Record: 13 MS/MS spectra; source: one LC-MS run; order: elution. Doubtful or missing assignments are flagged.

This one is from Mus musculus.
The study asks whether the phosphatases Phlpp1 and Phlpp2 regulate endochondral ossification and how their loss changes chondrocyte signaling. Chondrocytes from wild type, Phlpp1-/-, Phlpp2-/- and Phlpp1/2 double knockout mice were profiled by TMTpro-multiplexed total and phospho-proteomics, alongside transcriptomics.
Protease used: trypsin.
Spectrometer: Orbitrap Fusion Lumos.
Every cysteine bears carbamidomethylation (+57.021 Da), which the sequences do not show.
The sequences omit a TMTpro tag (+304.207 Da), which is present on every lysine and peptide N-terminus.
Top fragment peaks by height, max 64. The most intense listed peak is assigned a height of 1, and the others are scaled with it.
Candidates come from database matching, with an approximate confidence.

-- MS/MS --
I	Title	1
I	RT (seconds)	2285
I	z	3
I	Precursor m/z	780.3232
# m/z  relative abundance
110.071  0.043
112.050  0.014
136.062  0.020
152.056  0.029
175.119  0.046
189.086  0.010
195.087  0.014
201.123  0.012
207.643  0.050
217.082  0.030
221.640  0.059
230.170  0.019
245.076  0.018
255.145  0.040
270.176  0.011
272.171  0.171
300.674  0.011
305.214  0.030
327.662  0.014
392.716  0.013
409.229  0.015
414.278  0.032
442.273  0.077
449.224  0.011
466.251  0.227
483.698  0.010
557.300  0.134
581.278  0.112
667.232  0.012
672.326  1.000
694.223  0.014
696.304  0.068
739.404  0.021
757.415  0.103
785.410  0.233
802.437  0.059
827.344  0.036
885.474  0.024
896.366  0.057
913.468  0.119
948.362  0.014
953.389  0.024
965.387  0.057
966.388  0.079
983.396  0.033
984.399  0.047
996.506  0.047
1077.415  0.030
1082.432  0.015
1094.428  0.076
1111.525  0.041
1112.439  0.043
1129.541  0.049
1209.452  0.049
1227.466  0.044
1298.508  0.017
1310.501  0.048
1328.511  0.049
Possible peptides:
  HDDLQTDESS(ph)MDDGHPR	good, 85%
  HDDLQTDES(ph)SMDDGHPR	speculative, 15%
The peaks do not settle the modification site.
Peak identities for the leading candidate: 672.326 -> b3; 785.410 -> b4; 466.251 -> y4; 272.171 -> y2; 557.300 -> b2; 913.468 -> b5; 581.278 -> y5; 757.415 -> a4; 442.273 -> b1; 696.304 -> y6; 221.640 -> b1²⁺; 896.366 -> y8-H3PO4; 1129.541 -> b7; 1328.511 -> y12-H3PO4; 996.506 -> b6-H2O; 175.119 -> y1; 1227.466 -> y11-H3PO4; 110.071 -> Imm-H; 1112.439 -> y10-H3PO4; 1111.525 -> b7-H2O; 255.145 -> y2-NH3; 827.344 -> y7; 983.396 -> y9-H3PO4; 414.278 -> a1; 305.214 -> intact tag; 217.082 -> internal TD; 885.474 -> a5; 245.076 -> internal DE; 409.229 -> y3; 195.087 -> internal GH; 327.662 -> b3-H2O²⁺; 449.224 -> y4-NH3; 189.086 -> internal TD-CO

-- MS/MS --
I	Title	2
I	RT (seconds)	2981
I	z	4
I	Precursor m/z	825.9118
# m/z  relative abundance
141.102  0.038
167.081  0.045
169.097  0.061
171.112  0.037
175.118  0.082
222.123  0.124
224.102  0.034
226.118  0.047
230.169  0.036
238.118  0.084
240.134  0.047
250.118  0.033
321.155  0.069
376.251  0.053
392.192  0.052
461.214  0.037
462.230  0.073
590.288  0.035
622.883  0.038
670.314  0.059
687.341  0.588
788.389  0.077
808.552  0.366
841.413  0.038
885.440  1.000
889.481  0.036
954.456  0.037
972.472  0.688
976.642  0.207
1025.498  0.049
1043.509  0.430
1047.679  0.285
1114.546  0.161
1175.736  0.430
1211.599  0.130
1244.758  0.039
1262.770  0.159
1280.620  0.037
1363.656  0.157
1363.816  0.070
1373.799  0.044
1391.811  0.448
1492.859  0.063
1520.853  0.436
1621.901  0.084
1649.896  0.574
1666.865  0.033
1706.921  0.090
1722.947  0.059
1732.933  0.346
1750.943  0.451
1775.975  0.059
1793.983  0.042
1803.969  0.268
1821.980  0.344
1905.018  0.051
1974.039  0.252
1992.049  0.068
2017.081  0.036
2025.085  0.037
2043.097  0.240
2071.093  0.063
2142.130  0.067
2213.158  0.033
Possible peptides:
  AKPAAQSEEETATS(ph)PAASPTPQSAER	good, 90%
  AKPAAQSEEETAT(ph)SPAASPTPQSAER	speculative, 5%
The peaks do not settle the modification site.
Peak identities for the leading candidate: 885.440 -> y8; 972.472 -> y9; 687.341 -> y6; 1649.896 -> b10; 1750.943 -> b11; 1391.811 -> b8; 1520.853 -> b9; 1175.736 -> b6; 1043.509 -> y10; 808.552 -> b2; 1732.933 -> b11-H2O; 1821.980 -> b12; 1047.679 -> b5; 1803.969 -> b12-H2O; 976.642 -> b4; 1114.546 -> y11; 1262.770 -> b7; 1211.599 -> y12; 1621.901 -> a10; 175.118 -> y1; 788.389 -> y7; 462.230 -> y4; 1363.816 -> a8; 1992.049 -> b14-H3PO4; 1492.859 -> a9; 169.097 -> internal PA; 1722.947 -> a11; 670.314 -> y6-NH3; 376.251 -> b1; 1905.018 -> b13-H2O; 1025.498 -> y10-H2O; 226.118 -> internal PQ; 240.134 -> internal PAA; 1373.799 -> b8-H2O; 1793.983 -> a12; 1244.758 -> b7-H2O; 622.883 -> b7-H2O²⁺; 141.102 -> internal PA-CO; 1280.620 -> y13-H3PO4; 954.456 -> y9-H2O; 590.288 -> y5

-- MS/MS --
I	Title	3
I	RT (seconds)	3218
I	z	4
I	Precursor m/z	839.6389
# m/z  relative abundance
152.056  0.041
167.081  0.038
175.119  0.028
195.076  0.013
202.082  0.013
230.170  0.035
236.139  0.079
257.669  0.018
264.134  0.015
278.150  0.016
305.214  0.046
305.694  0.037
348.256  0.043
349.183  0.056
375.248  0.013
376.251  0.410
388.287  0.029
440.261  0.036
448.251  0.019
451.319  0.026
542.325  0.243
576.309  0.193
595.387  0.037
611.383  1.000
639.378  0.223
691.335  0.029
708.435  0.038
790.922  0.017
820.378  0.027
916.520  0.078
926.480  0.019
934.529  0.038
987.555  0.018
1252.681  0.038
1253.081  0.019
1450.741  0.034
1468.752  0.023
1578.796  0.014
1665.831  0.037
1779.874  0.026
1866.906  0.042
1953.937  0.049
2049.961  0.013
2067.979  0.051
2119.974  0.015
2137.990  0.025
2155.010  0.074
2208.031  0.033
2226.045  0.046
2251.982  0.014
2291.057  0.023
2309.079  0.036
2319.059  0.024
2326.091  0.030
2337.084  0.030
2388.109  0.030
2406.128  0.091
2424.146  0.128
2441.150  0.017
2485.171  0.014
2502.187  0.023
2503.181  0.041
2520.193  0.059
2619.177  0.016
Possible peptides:
  APS(ph)PPPTASNSSNS(ph)QSEKEDGAVSSR	tentative, 60%
  APS(ph)PPPTASNSSNSQS(ph)EKEDGAVSSR	speculative, 25%
  APS(ph)PPPTASNSS(ph)NSQSEKEDGAVSSR	speculative, 5%
The peaks do not settle the modification site.
Peak identities for the leading candidate: 376.251 -> b1; 542.325 -> b3-H3PO4; 639.378 -> b4-H3PO4; 576.309 -> y6; 2424.146 -> y21-H3PO4; 2155.010 -> y18-H3PO4; 349.183 -> y3; 2067.979 -> y17-H3PO4; 1953.937 -> y16-H3PO4; 305.214 -> intact tag; 2226.045 -> y19-H3PO4; 348.256 -> a1; 1866.906 -> y15-H3PO4; 934.529 -> b7-H3PO4; 1252.681 -> y9; 1665.831 -> y13-H3PO4; 1450.741 -> y11-H2O; 691.335 -> y7; 175.119 -> y1; 820.378 -> y8; 1779.874 -> y14-H3PO4; 1468.752 -> y11; 448.251 -> y4; 2619.177 -> y22; 1578.796 -> y12-H2O; 202.082 -> internal SN

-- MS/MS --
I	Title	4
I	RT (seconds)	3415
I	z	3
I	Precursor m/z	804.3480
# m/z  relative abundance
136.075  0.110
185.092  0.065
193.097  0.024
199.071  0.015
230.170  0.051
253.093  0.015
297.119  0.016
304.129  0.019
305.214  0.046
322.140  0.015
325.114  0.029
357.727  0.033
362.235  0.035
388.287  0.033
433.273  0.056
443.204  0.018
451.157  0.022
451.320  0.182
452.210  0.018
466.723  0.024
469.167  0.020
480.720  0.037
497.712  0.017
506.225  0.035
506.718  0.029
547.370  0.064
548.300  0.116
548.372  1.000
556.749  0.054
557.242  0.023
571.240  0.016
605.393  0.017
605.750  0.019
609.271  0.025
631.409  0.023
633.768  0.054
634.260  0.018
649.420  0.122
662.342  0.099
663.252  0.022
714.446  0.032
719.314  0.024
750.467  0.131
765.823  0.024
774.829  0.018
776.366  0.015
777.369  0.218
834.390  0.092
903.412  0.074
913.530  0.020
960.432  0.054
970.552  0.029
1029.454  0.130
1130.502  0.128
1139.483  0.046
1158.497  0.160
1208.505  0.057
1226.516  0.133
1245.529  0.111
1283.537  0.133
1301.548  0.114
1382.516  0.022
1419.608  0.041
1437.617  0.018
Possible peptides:
  GADNDGS(ph)GSES(ph)GYTTPK	tentative, 55%
  GADNDGS(ph)GS(ph)ESGYTTPK	tentative, 45%
The peaks do not settle the modification site.
Peak identities for the leading candidate: 548.372 -> y2; 777.369 -> b5; 451.320 -> y1; 750.467 -> y4; 649.420 -> y3; 548.300 -> b3; 136.075 -> Imm-Y; 662.342 -> b4; 834.390 -> b6; 903.412 -> b7-H3PO4; 433.273 -> b2; 960.432 -> b8-H3PO4; 305.214 -> intact tag; 362.235 -> b1; 970.552 -> y6; 631.409 -> y3-H2O; 913.530 -> y5; 304.129 -> internal GYT-H2O; 322.140 -> internal GYT

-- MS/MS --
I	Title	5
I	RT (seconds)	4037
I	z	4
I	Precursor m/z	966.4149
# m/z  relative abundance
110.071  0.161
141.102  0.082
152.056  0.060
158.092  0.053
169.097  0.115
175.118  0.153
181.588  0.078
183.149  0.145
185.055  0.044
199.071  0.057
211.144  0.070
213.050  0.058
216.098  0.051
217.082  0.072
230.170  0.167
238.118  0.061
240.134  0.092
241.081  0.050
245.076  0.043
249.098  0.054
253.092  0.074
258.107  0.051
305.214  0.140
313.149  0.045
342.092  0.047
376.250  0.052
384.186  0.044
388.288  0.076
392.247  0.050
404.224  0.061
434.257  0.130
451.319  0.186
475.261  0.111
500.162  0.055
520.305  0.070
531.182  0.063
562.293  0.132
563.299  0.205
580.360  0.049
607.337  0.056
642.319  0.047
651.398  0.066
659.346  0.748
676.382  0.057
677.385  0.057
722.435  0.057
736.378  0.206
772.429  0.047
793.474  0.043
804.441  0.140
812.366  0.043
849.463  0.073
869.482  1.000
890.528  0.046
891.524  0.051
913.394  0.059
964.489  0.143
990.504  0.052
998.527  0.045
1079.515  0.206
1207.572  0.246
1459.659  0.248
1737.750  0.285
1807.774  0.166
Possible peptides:
  SQSELDDQHDYDSVAS(ph)DEDTDQEPLPSAGATR	tentative, 40%
  SQSELDDQHDYDS(ph)VASDEDTDQEPLPSAGATR	speculative, 30%
  SQSELDDQHDYDSVASDEDT(ph)DQEPLPSAGATR	speculative, 25%
The peaks do not settle the modification site.
Peak identities for the leading candidate: 869.482 -> y9; 659.346 -> y7; 1737.750 -> b12; 1459.659 -> b10; 1207.572 -> b8; 736.378 -> b4; 1079.515 -> b7; 110.071 -> Imm-H; 175.118 -> y1; 183.149 -> internal PL-CO; 964.489 -> b6; 305.214 -> intact tag; 562.293 -> y6; 475.261 -> y5; 253.092 -> internal HD; 849.463 -> b5; 217.082 -> internal SE; 211.144 -> internal PL; 520.305 -> b2; 531.182 -> internal HDYD; 404.224 -> y4; 199.071 -> internal SE-H2O; 607.337 -> b3; 158.092 -> y1-NH3; 258.107 -> internal QE; 216.098 -> internal QS; 392.247 -> b1; 772.429 -> y8; 642.319 -> y7-NH3; 998.527 -> y10; 313.149 -> internal PSAG; 384.186 -> internal PSAGA; 245.076 -> internal DE

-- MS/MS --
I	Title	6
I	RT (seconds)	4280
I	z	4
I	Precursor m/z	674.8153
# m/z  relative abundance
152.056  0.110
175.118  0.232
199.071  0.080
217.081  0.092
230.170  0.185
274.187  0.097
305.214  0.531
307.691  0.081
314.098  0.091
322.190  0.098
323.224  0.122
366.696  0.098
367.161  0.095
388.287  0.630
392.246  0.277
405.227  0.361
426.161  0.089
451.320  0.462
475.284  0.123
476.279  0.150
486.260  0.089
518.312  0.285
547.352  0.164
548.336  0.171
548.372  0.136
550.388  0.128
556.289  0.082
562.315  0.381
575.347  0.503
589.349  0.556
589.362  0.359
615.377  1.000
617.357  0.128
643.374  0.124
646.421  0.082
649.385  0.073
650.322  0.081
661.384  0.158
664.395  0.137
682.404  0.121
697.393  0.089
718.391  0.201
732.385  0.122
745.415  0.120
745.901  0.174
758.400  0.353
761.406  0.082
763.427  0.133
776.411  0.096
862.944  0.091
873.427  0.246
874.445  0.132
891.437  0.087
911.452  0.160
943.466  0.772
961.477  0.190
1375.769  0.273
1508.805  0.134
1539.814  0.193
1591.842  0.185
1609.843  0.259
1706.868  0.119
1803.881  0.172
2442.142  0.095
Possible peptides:
  ST(ph)SVDDTDKSSS(ph)EAIMVR	speculative, 25%
  ST(ph)SVDDTDKSS(ph)SEAIMVR	speculative, 25%
  STS(ph)VDDTDKSSS(ph)EAIMVR	speculative, 20%
  STS(ph)VDDTDKSS(ph)SEAIMVR	speculative, 20%
The peaks do not settle the modification site.
Peak identities for the leading candidate: 589.349 -> y5; 305.214 -> intact tag; 562.315 -> b3-H3PO4; 405.227 -> y3; 518.312 -> y4; 392.246 -> b1; 1609.843 -> y12-H3PO4; 175.118 -> y1; 718.391 -> y6; 1539.814 -> b9-H3PO4; 961.477 -> y9-H3PO4; 661.384 -> b4-H3PO4; 1508.805 -> y11-H3PO4; 874.445 -> y8-H3PO4; 475.284 -> b2-H3PO4; 274.187 -> y2; 776.411 -> b5-H3PO4; 862.944 -> y13-H3PO4²⁺; 697.393 -> y10-H3PO4²⁺; 891.437 -> b6-H3PO4; 650.322 -> prec-H3PO4⁴⁺; 649.385 -> internal TDK

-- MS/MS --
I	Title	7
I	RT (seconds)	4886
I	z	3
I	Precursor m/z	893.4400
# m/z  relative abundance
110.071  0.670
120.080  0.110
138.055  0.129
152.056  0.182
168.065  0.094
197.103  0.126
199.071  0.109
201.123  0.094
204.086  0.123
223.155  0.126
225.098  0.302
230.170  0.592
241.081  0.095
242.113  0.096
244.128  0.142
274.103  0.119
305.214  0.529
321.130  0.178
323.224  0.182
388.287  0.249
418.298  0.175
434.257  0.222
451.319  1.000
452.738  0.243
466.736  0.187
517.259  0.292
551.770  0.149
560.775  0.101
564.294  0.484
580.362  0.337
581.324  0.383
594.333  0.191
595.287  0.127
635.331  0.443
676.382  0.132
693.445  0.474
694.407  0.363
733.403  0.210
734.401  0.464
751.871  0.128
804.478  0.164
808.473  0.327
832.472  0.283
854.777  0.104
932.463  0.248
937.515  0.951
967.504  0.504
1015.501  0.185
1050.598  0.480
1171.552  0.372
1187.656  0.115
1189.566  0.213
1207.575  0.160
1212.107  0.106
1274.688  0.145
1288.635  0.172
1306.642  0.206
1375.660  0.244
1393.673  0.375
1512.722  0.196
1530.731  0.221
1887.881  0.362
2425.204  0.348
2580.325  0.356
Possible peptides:
  GSDAVS(ph)ETSSVSHIEDLEK	firm, 98%
Peak identities: 451.319 -> y1; 937.515 -> y5; 110.071 -> Imm-H; 305.214 -> intact tag; 564.294 -> b3; 1050.598 -> y6; 693.445 -> y3; 734.401 -> b5; 635.331 -> b4; 1393.673 -> b12-H3PO4; 1887.881 -> b16-H3PO4; 580.362 -> y2; 808.473 -> y4; 225.098 -> internal SH; 932.463 -> b7-H3PO4; 1530.731 -> b13-H3PO4; 1306.642 -> b11-H3PO4; 594.333 -> y7²⁺; 1207.575 -> b10-H3PO4; 1274.688 -> y8; 197.103 -> internal SH-CO; 274.103 -> internal SDA; 1187.656 -> y7

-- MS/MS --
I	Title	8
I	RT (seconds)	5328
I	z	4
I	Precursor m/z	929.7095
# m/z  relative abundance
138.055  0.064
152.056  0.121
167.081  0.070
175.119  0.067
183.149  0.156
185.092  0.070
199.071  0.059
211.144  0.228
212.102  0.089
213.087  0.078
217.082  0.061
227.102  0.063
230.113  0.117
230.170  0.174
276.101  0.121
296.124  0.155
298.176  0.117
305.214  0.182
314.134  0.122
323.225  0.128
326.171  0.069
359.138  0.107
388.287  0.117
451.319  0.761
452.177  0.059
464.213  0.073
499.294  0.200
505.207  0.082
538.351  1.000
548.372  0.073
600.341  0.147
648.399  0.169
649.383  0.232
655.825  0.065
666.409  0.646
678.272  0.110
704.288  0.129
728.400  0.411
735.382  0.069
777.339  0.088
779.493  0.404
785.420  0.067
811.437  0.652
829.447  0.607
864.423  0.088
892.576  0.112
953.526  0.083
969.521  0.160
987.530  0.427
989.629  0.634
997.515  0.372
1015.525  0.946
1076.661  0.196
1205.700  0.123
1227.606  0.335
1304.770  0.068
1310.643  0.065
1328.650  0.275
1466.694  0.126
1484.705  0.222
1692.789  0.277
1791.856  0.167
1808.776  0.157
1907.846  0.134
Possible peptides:
  GHTQTWPDTSS(ph)PEVM(ox)QTQVESPLLQSK	fair, 70%
  GHTQTWPDTS(ph)SPEVM(ox)QTQVESPLLQSK	speculative, 20%
  GHTQTWPDT(ph)SSPEVM(ox)QTQVESPLLQSK	speculative, 5%
The peaks do not settle the modification site.
Peak identities for the leading candidate: 538.351 -> y2; 1015.525 -> b6; 451.319 -> y1; 811.437 -> b5-H2O; 666.409 -> y3; 989.629 -> y6; 829.447 -> b5; 987.530 -> a6; 728.400 -> b4; 779.493 -> y4; 997.515 -> b6-H2O; 1227.606 -> b8; 1328.650 -> b9; 649.383 -> y3-NH3; 211.144 -> internal PL; 1484.705 -> b11-H3PO4; 499.294 -> b2; 1076.661 -> y7; 305.214 -> intact tag; 648.399 -> y3-H2O; 1808.776 -> b13; 183.149 -> internal PL-CO; 296.124 -> internal PDT-H2O; 600.341 -> b3; 1907.846 -> b14; 1205.700 -> y8; 314.134 -> internal PDT; 276.101 -> internal M(ox)Q; 298.176 -> internal SPL; 230.113 -> internal TQ; 892.576 -> y5; 212.102 -> internal TQ-H2O; 505.207 -> internal M(ox)QTQ; 213.087 -> internal PD; 167.081 -> internal SP-H2O; 185.092 -> internal SP; 326.171 -> internal PEV; 1304.770 -> y9; 1310.643 -> b9-H2O; 655.825 -> b9-H2O²⁺; 227.102 -> internal PE; 217.082 -> internal DT; 199.071 -> internal DT-H2O

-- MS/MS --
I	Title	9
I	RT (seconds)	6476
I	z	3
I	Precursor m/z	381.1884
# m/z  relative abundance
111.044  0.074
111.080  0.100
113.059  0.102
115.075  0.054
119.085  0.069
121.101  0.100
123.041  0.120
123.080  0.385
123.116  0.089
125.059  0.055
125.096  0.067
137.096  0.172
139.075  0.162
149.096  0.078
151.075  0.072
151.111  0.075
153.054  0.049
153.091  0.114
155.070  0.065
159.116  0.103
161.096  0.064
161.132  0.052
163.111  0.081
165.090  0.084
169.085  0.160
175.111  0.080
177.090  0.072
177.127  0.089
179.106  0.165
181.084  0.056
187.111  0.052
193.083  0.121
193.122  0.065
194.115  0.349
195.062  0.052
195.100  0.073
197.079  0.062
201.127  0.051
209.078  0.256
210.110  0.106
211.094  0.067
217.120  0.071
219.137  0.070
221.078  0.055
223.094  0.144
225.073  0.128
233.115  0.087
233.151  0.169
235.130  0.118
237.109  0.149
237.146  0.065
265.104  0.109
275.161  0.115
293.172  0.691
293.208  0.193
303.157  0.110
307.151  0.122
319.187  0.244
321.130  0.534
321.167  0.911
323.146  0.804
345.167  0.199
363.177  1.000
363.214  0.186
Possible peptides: not identified

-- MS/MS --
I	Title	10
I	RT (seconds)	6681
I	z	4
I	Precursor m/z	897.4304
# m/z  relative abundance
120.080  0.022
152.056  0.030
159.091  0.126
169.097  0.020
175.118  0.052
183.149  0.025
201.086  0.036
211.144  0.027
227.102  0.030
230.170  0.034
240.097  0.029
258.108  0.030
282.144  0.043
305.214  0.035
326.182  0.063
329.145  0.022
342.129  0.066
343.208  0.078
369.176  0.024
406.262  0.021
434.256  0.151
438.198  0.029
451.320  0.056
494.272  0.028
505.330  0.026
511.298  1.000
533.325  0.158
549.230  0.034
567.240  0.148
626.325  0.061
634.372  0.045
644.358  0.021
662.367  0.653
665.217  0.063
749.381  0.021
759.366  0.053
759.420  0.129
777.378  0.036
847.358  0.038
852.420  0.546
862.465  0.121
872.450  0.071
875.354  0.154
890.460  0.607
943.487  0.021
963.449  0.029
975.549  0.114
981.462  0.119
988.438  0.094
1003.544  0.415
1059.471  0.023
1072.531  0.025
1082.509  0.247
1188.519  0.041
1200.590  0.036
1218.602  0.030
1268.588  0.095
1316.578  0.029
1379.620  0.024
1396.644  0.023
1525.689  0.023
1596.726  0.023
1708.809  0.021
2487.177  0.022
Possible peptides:
  EVEPMLPPSSS(ph)EPILAEQWTEPEDPAPAR	speculative, 35%
  EVEPMLPPSS(ph)SEPILAEQWTEPEDPAPAR	speculative, 30%
  EVEPMLPPS(ph)SSEPILAEQWTEPEDPAPAR	speculative, 30%
The peaks do not settle the modification site.
Peak identities for the leading candidate: 511.298 -> y5; 662.367 -> b3; 890.460 -> b5; 852.420 -> y8; 1003.544 -> b6; 1082.509 -> y10; 533.325 -> b2; 434.256 -> b1; 759.420 -> b4; 159.091 -> Imm-W; 862.465 -> a5; 981.462 -> y9; 975.549 -> a6; 1268.588 -> y11; 343.208 -> y3; 872.450 -> b5-H2O; 342.129 -> internal PED; 326.182 -> y3-NH3; 665.217 -> internal PPSSS(ph)E; 626.325 -> y6; 175.118 -> y1; 634.372 -> a3; 282.144 -> internal PPS; 201.086 -> internal AE; 305.214 -> intact tag; 258.108 -> internal EQ; 227.102 -> internal EP; 240.097 -> internal EQ-H2O; 963.449 -> y9-H2O; 494.272 -> y5-NH3; 211.144 -> internal LP; 505.330 -> a2; 183.149 -> internal LP-CO; 369.176 -> internal PPSS; 1379.620 -> y12-NH3; 1396.644 -> y12; 1525.689 -> y13; 1596.726 -> y14; 329.145 -> internal AEQ; 2487.177 -> b19-H2O; 644.358 -> b3-H2O; 406.262 -> a1; 169.097 -> internal PA

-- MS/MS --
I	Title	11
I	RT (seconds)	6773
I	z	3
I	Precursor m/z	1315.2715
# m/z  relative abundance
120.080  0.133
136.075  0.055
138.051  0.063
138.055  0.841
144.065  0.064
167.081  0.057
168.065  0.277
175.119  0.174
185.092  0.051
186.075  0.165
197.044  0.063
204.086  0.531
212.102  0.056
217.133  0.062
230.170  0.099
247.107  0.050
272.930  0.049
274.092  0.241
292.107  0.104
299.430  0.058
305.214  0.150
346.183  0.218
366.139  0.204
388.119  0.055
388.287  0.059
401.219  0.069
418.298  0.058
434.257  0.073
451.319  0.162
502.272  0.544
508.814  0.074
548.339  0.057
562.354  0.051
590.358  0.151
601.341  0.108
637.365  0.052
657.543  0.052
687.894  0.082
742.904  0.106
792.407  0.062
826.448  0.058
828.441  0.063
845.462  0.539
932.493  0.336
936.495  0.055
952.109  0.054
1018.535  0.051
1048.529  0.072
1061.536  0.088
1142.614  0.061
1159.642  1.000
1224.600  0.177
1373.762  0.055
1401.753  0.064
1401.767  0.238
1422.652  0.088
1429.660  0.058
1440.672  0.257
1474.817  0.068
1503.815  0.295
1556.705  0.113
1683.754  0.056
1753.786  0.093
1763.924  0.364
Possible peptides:
  ERPPFIDLET(ph)FNAGSDAGSDSEYESPFVGVGNR	tentative, 40%
  ERPPFIDLETFNAGS(ph)DAGSDSEYESPFVGVGNR	speculative, 30%
  ERPPFIDLETFNAGSDAGS(ph)DSEYESPFVGVGNR	speculative, 15%
The peaks do not settle the modification site.
Peak identities for the leading candidate: 1159.642 -> b7; 502.272 -> y5; 845.462 -> y8; 932.493 -> y9; 1440.672 -> y13; 1401.767 -> b9; 346.183 -> y3; 1224.600 -> y11; 175.119 -> y1; 590.358 -> b2; 305.214 -> intact tag; 120.080 -> Imm-F; 601.341 -> y6; 742.904 -> b10-H3PO4²⁺; 1061.536 -> y10; 1422.652 -> y13-H2O; 434.257 -> b1; 401.219 -> internal PFVG; 828.441 -> y8-NH3; 1142.614 -> b7-NH3; 167.081 -> internal SP-H2O; 136.075 -> Imm-Y; 185.092 -> internal SP

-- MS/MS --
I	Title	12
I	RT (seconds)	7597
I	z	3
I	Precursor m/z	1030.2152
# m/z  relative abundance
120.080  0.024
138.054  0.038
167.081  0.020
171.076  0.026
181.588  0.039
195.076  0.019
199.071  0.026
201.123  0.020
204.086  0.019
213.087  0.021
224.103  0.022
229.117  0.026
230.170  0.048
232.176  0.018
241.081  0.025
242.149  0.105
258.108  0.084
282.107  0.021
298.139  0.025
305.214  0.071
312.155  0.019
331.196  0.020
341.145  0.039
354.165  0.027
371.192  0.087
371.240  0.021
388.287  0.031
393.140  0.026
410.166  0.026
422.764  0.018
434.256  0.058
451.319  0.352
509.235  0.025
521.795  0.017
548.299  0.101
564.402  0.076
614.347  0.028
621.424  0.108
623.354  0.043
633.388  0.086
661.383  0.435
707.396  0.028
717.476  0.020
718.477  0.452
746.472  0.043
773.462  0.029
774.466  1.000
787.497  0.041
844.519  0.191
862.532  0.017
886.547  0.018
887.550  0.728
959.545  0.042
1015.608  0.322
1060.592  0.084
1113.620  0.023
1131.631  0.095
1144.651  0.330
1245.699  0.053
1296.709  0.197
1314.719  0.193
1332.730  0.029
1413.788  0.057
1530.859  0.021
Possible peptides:
  ENLILQETSVVESLATDGS(ph)PGLK	firm, 99%
Peak identities: 774.466 -> b4; 887.550 -> b5; 718.477 -> y4; 661.383 -> b3; 451.319 -> y1; 1144.651 -> b7; 1015.608 -> b6; 1314.719 -> b9-H2O; 844.519 -> y6-H3PO4; 621.424 -> y3; 242.149 -> internal LQ; 548.299 -> b2; 1131.631 -> y9-H3PO4; 371.192 -> internal LQE; 633.388 -> a3; 1060.592 -> y8-H3PO4; 258.108 -> internal QE; 564.402 -> y2; 305.214 -> intact tag; 434.256 -> b1; 1413.788 -> b10-H2O; 1245.699 -> b8; 746.472 -> a4; 959.545 -> y7-H3PO4; 787.497 -> y5-H3PO4; 1332.730 -> b9; 229.117 -> internal VE; 1530.859 -> b11; 201.123 -> internal SL; 422.764 -> y6-H3PO4²⁺

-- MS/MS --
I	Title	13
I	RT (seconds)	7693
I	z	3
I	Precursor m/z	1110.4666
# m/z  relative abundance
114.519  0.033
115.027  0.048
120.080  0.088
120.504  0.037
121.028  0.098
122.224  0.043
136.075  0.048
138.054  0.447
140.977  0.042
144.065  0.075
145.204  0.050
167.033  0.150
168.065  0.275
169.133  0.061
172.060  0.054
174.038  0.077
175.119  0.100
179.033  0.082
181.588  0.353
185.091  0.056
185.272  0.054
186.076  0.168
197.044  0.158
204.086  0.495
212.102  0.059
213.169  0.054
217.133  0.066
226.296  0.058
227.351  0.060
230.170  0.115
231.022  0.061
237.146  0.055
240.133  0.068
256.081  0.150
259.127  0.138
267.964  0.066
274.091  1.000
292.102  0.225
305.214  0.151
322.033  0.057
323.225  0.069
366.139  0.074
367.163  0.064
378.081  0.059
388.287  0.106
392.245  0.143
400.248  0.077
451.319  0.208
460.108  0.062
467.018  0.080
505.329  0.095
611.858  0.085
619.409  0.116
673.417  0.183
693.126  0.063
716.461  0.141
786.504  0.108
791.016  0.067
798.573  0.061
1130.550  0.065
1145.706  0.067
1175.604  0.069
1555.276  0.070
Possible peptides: not identified